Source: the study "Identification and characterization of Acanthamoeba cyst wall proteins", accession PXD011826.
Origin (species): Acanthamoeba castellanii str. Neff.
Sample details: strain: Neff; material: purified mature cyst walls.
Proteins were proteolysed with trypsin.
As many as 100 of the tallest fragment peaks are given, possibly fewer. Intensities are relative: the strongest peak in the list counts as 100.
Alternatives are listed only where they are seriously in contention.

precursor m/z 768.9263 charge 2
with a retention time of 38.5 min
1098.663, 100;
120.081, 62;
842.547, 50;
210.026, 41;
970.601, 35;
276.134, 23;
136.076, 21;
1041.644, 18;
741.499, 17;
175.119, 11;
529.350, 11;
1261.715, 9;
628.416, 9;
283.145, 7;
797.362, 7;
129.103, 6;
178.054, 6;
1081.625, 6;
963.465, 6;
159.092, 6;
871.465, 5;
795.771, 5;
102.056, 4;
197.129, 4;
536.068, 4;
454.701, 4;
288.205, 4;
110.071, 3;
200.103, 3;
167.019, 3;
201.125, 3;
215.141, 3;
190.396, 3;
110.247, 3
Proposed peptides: {"GAFYGAQTLVQLLR": "highly likely, 90%"}
Modified residues: none
Theoretical neutral mass: 1535.8460 Da
Error: -5.2 ppm
Explained intensity: 76%
Cleavages seen: 10 of 13
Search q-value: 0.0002
Source protein: beta-N-acetylhexosaminidase (ACA1_218390, L8GQD2)
Position in protein: 106-119
Neutral mass: 1535.838 Da
Residues whose order the peaks leave open: G1-F3, Q11-L12
Fragment annotation: [(120.081, "imm. F"), (136.076, "imm. Y"), (175.119, "y1"), (197.129, "internal-TL-H2O"), (200.103, "internal-AQ"), (215.141, "internal-TL"), (276.134, "b3"), (288.205, "y2"), (529.350, "y4"), (628.416, "y5"), (741.499, "y6"), (842.547, "y7"), (970.601, "y8"), (1041.644, "y9"), (1098.663, "y10"), (1261.715, "y11")]